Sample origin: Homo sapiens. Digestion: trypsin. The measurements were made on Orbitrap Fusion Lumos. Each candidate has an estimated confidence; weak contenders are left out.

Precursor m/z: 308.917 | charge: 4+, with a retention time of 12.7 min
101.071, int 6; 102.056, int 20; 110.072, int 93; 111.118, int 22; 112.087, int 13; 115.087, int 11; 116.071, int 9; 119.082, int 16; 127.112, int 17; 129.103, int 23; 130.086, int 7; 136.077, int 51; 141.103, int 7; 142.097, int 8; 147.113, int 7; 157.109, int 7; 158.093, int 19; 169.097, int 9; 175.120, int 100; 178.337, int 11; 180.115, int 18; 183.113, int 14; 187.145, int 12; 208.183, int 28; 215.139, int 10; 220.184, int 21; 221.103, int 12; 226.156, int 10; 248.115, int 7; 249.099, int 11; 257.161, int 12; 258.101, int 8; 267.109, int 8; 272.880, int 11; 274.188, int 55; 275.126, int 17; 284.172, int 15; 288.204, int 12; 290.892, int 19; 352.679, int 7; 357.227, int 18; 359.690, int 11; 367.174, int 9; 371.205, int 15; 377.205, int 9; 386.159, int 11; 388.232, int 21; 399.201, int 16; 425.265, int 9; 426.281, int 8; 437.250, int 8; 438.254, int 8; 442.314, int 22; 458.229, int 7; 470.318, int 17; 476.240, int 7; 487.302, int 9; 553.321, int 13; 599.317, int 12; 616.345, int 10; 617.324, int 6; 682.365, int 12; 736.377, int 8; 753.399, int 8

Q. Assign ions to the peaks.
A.
Q immonium 101.071
E immonium 102.056
H immonium 110.072
R-NH3 immonium 112.087
y1-H2O 157.109
y1-NH3 158.093
y1 175.120
a2 187.145
b2 215.139
y2-NH3 257.161
y2 274.188
int(TQH) 367.174
y3-NH3 371.205
y6^2+ 377.205
y3 388.232
y4 487.302
b5-H2O 599.317
y5 616.345
b5 617.324
y6-NH3 736.377
y6 753.399

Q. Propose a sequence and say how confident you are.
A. LTQHHEVNVR, confident

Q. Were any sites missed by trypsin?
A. No site was missed.

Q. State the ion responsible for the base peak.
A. You are looking at y1 at m/z 175.120, which corresponds to the last residue (R), charge 1+.